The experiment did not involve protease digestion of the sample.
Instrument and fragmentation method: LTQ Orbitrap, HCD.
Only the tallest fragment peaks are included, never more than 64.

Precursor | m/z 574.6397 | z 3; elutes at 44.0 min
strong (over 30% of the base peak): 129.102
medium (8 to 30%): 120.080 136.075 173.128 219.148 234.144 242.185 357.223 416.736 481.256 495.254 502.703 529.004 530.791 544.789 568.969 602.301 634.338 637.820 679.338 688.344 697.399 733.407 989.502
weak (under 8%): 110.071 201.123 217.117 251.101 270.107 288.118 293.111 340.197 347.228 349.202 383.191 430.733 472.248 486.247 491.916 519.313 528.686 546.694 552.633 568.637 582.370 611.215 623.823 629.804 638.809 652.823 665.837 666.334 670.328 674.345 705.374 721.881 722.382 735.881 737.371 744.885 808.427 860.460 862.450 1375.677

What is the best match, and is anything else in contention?
SLRPKDYEVDATLKS (99%)

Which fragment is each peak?
imm Y at 136.075; a2 at 173.128; b2 at 201.123; y2-NH3 at 217.117; y2 at 234.144; int LK at 242.185; int DAT-H2O at 270.107; int DAT at 288.118; int YE at 293.111; b3-NH3 at 340.197; y3 at 347.228; b6²⁺ at 349.202; b3 at 357.223; b7²⁺ at 430.733; b8-H2O²⁺ at 486.247; b8²⁺ at 495.254; y5 at 519.313; b9²⁺ at 544.789; p-H2O³⁺ at 568.637; p-NH3³⁺ at 568.969; b5 at 582.370; b10²⁺ at 602.301; y6 at 634.338; b11²⁺ at 637.820; y12-H2O²⁺ at 674.345; b12-H2O²⁺ at 679.338; b12²⁺ at 688.344; b6 at 697.399; y7 at 733.407; b13-H2O²⁺ at 735.881; b13²⁺ at 744.885; b7 at 860.460; y8 at 862.450; b8 at 989.502; b12 at 1375.677

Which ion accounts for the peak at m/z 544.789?
m/z 544.789: b9²⁺, the first 9 residues (SLRPKDYEV), charge 2+.

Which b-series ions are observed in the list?
b2, b3, b5, b6, b7, b8, b9, b10, b11, b12 and b13.

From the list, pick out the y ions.
y2, y3, y5, y6, y7 and y8.

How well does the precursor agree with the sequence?
The calculated m/z is 574.6405, so the error is -1.3 ppm.